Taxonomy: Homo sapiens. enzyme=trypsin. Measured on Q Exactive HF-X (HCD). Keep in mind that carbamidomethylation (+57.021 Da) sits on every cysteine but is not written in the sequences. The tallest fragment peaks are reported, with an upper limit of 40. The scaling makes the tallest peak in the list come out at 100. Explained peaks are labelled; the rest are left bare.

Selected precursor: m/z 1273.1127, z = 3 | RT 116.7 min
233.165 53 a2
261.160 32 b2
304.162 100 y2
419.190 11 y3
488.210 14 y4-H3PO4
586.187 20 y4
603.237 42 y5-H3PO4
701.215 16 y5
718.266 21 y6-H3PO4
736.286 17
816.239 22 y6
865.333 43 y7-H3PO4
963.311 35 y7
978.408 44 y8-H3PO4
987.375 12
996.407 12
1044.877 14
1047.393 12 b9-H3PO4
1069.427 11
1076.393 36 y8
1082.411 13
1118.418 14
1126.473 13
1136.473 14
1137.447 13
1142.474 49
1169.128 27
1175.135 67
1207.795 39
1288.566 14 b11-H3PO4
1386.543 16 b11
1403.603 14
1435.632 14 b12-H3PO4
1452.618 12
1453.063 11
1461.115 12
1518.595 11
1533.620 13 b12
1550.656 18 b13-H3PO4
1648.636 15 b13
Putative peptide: LFEDDDS(ph)NEKLFDEEEDS(ph)S(ph)EKLFDDS(ph)DER 70%